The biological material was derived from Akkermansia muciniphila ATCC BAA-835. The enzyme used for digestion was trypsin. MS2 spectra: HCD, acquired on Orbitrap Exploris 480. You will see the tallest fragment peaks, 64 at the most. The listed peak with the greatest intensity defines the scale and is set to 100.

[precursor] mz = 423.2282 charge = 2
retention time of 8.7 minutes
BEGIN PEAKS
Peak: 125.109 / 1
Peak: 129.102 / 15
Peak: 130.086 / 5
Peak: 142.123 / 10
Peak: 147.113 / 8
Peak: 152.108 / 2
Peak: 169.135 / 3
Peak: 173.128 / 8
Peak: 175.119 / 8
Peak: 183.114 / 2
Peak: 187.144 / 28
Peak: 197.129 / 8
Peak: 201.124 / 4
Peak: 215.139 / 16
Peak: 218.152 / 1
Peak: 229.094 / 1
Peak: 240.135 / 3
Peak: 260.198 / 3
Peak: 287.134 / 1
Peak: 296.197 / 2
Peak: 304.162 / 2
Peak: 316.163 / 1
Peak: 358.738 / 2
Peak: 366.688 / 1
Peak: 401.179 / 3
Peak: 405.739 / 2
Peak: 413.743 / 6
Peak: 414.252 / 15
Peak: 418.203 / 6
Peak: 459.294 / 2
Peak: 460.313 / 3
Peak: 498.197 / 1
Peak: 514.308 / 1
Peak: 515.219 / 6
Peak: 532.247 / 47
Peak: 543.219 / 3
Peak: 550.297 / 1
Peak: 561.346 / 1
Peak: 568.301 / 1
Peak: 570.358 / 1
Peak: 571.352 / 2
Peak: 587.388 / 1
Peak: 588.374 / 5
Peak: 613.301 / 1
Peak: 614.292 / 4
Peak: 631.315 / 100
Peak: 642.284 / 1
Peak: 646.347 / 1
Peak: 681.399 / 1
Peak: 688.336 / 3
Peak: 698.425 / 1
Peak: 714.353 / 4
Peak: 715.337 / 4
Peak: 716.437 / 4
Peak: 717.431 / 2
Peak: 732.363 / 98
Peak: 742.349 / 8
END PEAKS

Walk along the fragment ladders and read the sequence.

Since the precursor at m/z 423.2282 has charge 2+, its neutral mass is 844.442 Da.

y ions, from the C-terminus, starting at water plus a proton (19.018):
y1 175.119: +156.101 = R
y2 304.162: +129.043 = E
y3 418.203: +114.041 = N
y4 532.247: +114.044 = N
y5 631.315: +99.068 = V
y6 732.363: +101.048 = T
Remaining mass between the last y ion and MH+: 113.09 = L/I

The spectrum is assigned to ITVNNER, calculated mass 844.440 Da. The ladders do not distinguish L from I.

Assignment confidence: near certain, 99%
Explained peaks: 173.128 = int TV-CO, 175.119 = y1, 183.114 = int TV-H2O, 187.144 = a2, 197.129 = b2-H2O, 201.124 = int TV, 215.139 = b2, 229.094 = int NN, 287.134 = y2-NH3, 296.197 = b3-H2O, 304.162 = y2, 316.163 = y5++, 366.688 = y6++, 401.179 = y3-NH3, 418.203 = y3, 515.219 = y4-NH3, 532.247 = y4, 613.301 = y5-H2O, 614.292 = y5-NH3, 631.315 = y5, 714.353 = y6-H2O, 715.337 = y6-NH3, 732.363 = y6